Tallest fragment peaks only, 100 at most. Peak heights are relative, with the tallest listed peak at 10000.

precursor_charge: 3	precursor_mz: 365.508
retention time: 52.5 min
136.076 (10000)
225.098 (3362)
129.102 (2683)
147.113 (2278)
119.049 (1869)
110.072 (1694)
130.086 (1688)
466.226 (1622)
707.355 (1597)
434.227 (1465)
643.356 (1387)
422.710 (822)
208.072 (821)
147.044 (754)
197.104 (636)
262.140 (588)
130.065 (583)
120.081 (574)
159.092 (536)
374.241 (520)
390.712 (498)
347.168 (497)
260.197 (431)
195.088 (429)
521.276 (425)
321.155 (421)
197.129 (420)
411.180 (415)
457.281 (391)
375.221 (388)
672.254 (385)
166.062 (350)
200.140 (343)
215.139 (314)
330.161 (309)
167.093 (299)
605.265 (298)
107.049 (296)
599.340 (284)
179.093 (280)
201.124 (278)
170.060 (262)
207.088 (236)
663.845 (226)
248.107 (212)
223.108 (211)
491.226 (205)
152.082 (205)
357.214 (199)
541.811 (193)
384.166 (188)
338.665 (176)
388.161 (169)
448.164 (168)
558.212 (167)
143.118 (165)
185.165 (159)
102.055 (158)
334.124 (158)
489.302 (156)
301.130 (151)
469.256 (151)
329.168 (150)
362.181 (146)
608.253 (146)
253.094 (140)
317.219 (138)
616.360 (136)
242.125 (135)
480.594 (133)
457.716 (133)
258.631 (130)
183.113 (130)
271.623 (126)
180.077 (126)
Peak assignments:
136.076  immonium Y
225.098  internal SH
129.102  y1-H2O
147.113  y1
110.072  immonium H
130.086  y1-NH3
466.226  y7^2
707.355  y5
434.227  y7-CH4SO^2
643.356  y5-CH4SO
422.710  y6^2
197.104  internal SH-CO
159.092  immonium W
374.241  y3
390.712  y6-CH4SO^2
260.197  y2
521.276  y4
411.180  internal SHW
457.281  y4-CH4SO
207.088  internal SH-H2O
223.108  a2
357.214  y3-NH3
388.161  b3
448.164  internal WM[+15.9949]N
558.212  internal SHWM[+15.9949]
334.124  internal WM[+15.9949]
457.716  y7-NH3^2
Leading candidate: YSHWM[+15.9949]NIK (confidence 99%)
Modifications: oxidation on M5
Chemical formula: C50H71N13O13S
Theoretical neutral mass: 1093.5015 Da
Intensity explained: 69%
Cleavages seen: 7 of 7

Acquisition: Organism of origin: Homo sapiens. Experimental condition: method: Q Exactive, LC-MS/MS. Ions fragmented via HCD.